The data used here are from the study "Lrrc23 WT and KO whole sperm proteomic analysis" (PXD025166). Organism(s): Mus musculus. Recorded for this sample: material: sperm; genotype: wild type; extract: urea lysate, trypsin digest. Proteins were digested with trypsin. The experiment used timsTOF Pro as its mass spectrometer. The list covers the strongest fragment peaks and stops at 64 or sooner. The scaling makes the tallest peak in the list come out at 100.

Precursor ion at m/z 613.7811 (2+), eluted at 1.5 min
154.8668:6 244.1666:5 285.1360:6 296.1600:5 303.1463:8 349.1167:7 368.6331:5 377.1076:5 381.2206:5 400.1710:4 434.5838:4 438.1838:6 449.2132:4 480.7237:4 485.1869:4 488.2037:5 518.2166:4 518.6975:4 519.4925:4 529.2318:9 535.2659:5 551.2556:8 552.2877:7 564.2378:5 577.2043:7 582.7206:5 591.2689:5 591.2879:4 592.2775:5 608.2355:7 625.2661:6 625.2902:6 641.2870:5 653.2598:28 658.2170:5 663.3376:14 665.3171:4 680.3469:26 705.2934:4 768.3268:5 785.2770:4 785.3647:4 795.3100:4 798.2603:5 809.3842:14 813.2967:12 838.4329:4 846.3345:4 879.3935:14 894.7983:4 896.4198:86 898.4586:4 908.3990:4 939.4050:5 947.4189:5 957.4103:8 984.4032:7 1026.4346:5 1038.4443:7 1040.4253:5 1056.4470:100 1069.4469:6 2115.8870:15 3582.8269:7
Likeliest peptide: [Carbamidomethyl]-LC[Carbamidomethyl]SEQGNHPK
Confidence: 80%
Alternative assignments: none
Neutral mass: 1225.548 Da
Peak identities:
mz,ion
244.1666,y2
303.1463,a2
381.2206,y3
400.1710,b3-H2O
535.2659,y5-NH3
552.2877,y5
680.3469,y6
809.3842,y7
846.3345,b7
879.3935,y8-NH3
896.4198,y8
1038.4443,y9-H2O
1056.4470,y9